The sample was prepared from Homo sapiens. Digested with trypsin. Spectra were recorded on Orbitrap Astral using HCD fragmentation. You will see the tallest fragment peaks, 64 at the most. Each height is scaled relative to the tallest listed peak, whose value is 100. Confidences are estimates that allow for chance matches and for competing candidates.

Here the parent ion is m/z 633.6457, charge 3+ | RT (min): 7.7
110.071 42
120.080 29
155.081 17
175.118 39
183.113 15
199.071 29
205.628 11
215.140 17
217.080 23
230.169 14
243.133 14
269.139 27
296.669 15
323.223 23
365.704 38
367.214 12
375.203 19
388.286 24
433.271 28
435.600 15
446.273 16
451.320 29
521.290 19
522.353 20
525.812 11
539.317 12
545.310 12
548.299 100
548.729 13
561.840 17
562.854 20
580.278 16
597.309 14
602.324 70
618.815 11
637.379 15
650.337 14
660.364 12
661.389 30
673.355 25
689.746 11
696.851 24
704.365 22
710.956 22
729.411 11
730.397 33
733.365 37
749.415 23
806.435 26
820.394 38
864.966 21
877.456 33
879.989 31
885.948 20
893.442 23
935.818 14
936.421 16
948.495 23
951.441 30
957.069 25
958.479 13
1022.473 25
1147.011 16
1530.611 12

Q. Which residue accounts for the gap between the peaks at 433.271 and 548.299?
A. The spacing comes out at 115.028. That corresponds to aspartate (D), residue mass 115.027.

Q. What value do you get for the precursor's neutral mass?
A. From (m/z − 1.00728) × 3 we get 1897.915 Da.

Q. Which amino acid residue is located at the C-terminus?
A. Arginine [R].

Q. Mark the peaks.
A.
548.30  b2
602.32  y5
175.12  y1
820.39  y7
733.37  y6
877.46  b5
730.40  b4-H2O
661.39  b3
951.44  y8
433.27  b1
1022.47  y9
948.50  b6
545.31  y4

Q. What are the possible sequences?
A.
1) [+304.2071]-QDLSEAMSMGELQR	99%